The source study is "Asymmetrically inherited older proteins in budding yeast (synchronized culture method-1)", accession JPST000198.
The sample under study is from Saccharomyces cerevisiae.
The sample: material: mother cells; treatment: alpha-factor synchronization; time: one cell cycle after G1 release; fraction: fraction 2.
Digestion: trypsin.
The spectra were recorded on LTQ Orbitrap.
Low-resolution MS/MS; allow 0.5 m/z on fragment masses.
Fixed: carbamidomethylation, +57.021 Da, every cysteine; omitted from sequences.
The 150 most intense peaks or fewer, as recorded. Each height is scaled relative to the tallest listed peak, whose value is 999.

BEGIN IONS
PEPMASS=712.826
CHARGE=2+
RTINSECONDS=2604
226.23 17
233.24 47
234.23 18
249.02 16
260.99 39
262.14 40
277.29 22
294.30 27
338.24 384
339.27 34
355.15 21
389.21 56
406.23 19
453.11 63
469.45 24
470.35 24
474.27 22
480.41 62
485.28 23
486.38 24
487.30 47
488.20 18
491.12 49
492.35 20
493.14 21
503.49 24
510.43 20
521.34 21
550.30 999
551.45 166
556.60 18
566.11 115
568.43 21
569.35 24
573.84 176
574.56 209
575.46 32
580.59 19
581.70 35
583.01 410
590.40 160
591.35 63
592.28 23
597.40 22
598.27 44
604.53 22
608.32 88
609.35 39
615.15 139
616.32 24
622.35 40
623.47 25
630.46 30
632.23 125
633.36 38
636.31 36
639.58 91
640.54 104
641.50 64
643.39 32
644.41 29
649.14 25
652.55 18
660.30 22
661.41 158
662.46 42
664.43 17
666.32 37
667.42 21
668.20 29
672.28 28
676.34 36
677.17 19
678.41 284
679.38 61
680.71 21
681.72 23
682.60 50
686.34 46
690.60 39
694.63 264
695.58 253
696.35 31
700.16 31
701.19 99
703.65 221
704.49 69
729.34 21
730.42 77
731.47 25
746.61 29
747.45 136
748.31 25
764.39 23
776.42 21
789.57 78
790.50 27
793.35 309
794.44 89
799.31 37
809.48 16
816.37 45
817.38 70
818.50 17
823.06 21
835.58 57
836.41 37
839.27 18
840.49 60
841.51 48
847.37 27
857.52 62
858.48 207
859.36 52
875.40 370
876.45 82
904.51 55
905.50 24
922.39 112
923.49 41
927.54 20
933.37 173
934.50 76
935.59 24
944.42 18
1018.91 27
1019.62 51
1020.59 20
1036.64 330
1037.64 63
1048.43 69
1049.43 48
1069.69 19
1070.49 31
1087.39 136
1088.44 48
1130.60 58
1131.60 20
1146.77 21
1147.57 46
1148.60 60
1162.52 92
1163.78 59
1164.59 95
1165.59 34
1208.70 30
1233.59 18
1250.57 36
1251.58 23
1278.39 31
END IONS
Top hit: FIQNEDQPDYR, probability 0.99
PTMs: none | Elemental formula: C62H89N17O22 | Matched intensity: 54% | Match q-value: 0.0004 | Protein: Siroheme biosynthesis protein MET8 (MET8, P15807) | Species: Saccharomyces cerevisiae | Observed mass: 1423.637 Da
Assignments: 338.24 is y2 | 550.30 is y4 | 678.41 is y5 | 793.35 is y6 | 922.39 is y7 | 1036.64 is y8 | 1164.59 is y9 | 583.01 is y9 2+ | 639.58 is y10 2+ | 389.21 is b3 | 632.23 is b5 | 747.45 is b6 | 875.40 is b7 | 1087.39 is b9 | 1250.57 is b10 | 660.30 is y5-H2O | 661.41 is y5-NH3 | 573.84 is y9-H2O 2+ | 485.28 is b4-H2O | 615.15 is b5-NH3 | 729.34 is b6-H2O | 730.42 is b6-NH3 | 858.48 is b7-NH3 | 1070.49 is b9-NH3 | 233.24 is a2 | 703.65 is prec-H2O 2+ | 551.45 is y4 isotope | 616.32 is b5-NH3 isotope | 633.36 is b5 isotope | 662.46 is y5-NH3 isotope | 679.38 is y5 isotope | 731.47 is b6-NH3 isotope | 748.31 is b6 isotope | 794.44 is y6 isotope | 859.36 is b7-NH3 isotope | 876.45 is b7 isotope | 923.49 is y7 isotope | 1037.64 is y8 isotope | 1088.44 is b9 isotope | 1165.59 is y9 isotope | 1251.58 is b10 isotope